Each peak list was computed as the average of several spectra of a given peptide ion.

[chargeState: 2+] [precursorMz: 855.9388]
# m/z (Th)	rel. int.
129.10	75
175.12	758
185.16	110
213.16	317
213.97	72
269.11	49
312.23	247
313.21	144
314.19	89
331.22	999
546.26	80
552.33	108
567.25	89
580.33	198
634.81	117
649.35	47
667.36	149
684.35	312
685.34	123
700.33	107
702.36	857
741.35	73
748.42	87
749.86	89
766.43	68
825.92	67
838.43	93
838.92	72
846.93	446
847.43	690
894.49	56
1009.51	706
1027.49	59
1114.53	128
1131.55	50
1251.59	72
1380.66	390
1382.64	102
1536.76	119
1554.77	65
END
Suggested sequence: LVVMHSVQDGQADRR
Estimated confidence: 99%
Alternatives: none found
Calculated mass: 1709.8631 Da
Share of listed intensity explained: 92%
Cleavages seen: 10 of 14
Identified fragments:
175.12 y1
185.16 a2
213.16 b2
269.11 int MH
312.23 b3
313.21 y2-H2O
314.19 y2-NH3
331.22 y2
552.33 a5
580.33 b5
634.81 y11^2+
649.35 b6-H2O
667.36 b6
684.35 y6-H2O
685.34 y6-NH3
700.33 y12^2+
702.36 y6
741.35 y13-NH3^2+
748.42 b7-H2O
749.86 y13^2+
766.43 b7
846.93 prec-H2O^2+
847.43 prec-NH3^2+
894.49 b8
1009.51 b9
1027.49 y9-NH3
1114.53 y10-NH3
1131.55 y10
1251.59 y11-NH3
1380.66 b13
1536.76 b14

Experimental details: Sample: Escherichia coli. Fragmentation: HCD.